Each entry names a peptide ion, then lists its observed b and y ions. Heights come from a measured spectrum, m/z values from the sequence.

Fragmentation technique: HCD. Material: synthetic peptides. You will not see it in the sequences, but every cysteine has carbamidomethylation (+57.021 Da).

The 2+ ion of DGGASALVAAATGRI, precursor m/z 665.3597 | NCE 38
(132.102 1.0%) (y1)
(173.056 21.2%) (b2)
(230.077 81.8%) (b3)
(288.203 2.8%) (y2)
(301.114 24.2%) (b4)
(345.224 11.0%) (y3)
(388.146 9.9%) (b5)
(446.272 16.1%) (y4)
(459.183 22.8%) (b6)
(517.309 26.0%) (y5)
(572.267 10.3%) (b7)
(588.346 43.6%) (y6)
(659.383 100.0%) (y7)
(671.336 1.8%) (b8)
(742.373 0.9%) (b9)
(758.452 97.6%) (y8)
(871.536 51.4%) (y9)
(942.573 26.2%) (y10)
(1029.605 32.4%) (y11)
(1100.642 2.2%) (y12)
(1157.664 0.5%) (y13)

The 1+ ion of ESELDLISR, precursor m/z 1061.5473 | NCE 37
(175.119 35.5%) (y1)
(217.082 12.0%) (b2)
(262.151 13.2%) (y2)
(346.124 20.7%) (b3)
(375.235 8.8%) (y3)
(459.209 5.1%) (b4)
(488.319 100.0%) (y4)
(574.235 29.5%) (b5)
(603.346 6.7%) (y5)
(687.320 8.7%) (b6)
(716.430 17.2%) (y6)
(800.404 0.9%) (b7)
(845.473 2.1%) (y7)
(932.505 10.7%) (y8)

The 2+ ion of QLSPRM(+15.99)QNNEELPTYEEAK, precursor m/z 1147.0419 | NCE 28
(147.113 3.6%) (y1)
(218.150 12.9%) (y2)
(329.182 6.8%) (b3)
(347.193 8.3%) (y3)
(476.235 9.5%) (y4)
(639.298 8.3%) (y5)
(672.304 5.3%) (b11++)
(837.399 100.0%) (y7)
(950.483 20.4%) (y8)
(982.955 21.2%) (y16++)
(1026.471 31.3%) (y17++)
(1038.471 18.5%) (b17++)
(1073.989 7.0%) (b18++)
(1343.601 8.6%) (b11)
(1456.685 47.2%) (b12)

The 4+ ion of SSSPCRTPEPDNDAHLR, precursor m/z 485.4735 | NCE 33
(175.071 32.1%) (b2)
(175.119 15.6%) (y1)
(213.135 13.9%) (y3++)
(248.653 24.2%) (y4++)
(262.103 0.9%) (b3)
(288.203 18.1%) (y2)
(306.167 5.1%) (y5++)
(313.154 6.1%) (y8+++)
(356.169 0.9%) (y9+++)
(363.188 14.2%) (y6++)
(388.520 0.9%) (y10+++)
(420.702 24.0%) (y7++)
(425.262 29.3%) (y3)
(469.228 100.0%) (y8++)
(474.236 4.4%) (y12+++)
(496.299 34.6%) (y4)
(501.719 0.7%) (b9++)
(527.579 10.6%) (y13+++)
(533.749 1.0%) (y9++)
(559.930 64.7%) (y14+++)
(582.276 4.0%) (y10++)
(588.941 7.3%) (y15+++)
(611.326 17.6%) (y5)
(632.799 1.3%) (y11++)
(675.288 0.6%) (b6)
(710.850 6.4%) (y12++)
(725.369 30.2%) (y6)
(776.336 1.7%) (b7)
(790.865 24.0%) (y13++)
(839.392 13.9%) (y14++)
(840.396 27.8%) (y7)
(937.449 42.3%) (y8)
(1002.431 1.0%) (b9)
(1066.491 1.8%) (y9)
(1163.544 0.8%) (y10)

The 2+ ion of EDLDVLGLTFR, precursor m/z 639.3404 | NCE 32
(175.119 7.0%) (y1)
(245.077 27.5%) (b2)
(322.187 5.3%) (y2)
(358.161 5.5%) (b3)
(423.235 16.5%) (y3)
(473.188 14.4%) (b4)
(536.319 8.3%) (y4)
(572.256 7.4%) (b5)
(593.341 95.4%) (y5)
(706.425 100.0%) (y6)
(805.493 32.5%) (y7)
(920.520 40.6%) (y8)
(1033.604 11.7%) (y9)
(1148.631 2.7%) (y10)